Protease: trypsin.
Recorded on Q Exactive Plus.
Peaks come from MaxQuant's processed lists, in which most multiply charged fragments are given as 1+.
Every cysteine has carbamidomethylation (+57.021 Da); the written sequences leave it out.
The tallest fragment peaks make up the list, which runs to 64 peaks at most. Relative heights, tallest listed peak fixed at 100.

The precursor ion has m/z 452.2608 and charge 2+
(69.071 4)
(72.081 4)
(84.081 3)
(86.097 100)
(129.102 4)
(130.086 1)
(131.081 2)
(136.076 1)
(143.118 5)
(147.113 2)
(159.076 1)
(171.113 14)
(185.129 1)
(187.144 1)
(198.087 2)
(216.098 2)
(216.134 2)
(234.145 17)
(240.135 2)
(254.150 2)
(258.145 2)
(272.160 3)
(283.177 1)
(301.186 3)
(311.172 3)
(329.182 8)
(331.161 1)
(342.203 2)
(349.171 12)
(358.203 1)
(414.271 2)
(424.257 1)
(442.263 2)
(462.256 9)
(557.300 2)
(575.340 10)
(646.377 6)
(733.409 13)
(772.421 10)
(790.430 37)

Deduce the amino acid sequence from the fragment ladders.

The precursor at m/z 452.2608, charge 2+, has a neutral mass of 902.507 Da.

y ladder, starting at 19.018 for water plus a proton, read from the C-terminus:
y1 147.113: +128.095 = K
y2 234.145: +87.032 = S
y3 349.171: +115.026 = D
y4 462.256: +113.085 = L/I
y5 575.340: +113.084 = L/I
y6 646.377: +71.037 = A
y7 733.409: +87.032 = S
y8 790.430: +57.021 = G
Step from the last y ion to MH+: 113.08 = L/I

b series from the N-terminal end, starting value H+ (1.007):
b2 171.113: +170.106 = a gap that fits A + V, or G + L/I (order open)
b3 258.145: +87.032 = S
b4 329.182: +71.037 = A
b5 442.263: +113.081 = L/I

The spectrum is assigned to IGSALIDSK, calculated mass 902.507 Da. The ladders do not distinguish L from I.

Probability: 99%
Peaks accounted for: imm(K-NH3) 84.081, imm(L/I) 86.097, y1-H2O 129.102, y1-NH3 130.086, internal-SA-CO 131.081, a2 143.118, y1 147.113, internal-SA 159.076, b2 171.113, internal-AL 185.129, internal-GSA-H2O 198.087, internal-GSA 216.098, y2-H2O 216.134, y2 234.145, b3-H2O 240.135, internal-SAL-H2O 254.150, b3 258.145, internal-SAL 272.160, a4 301.186, b4-H2O 311.172, b4 329.182, y3-H2O 331.161, internal-LID 342.203, y3 349.171, y7-H2O(2+) 358.203, a5 414.271, b5-H2O 424.257, b5 442.263, y4 462.256, y5 575.340, y6 646.377, y7 733.409, y8-H2O 772.421, y8 790.430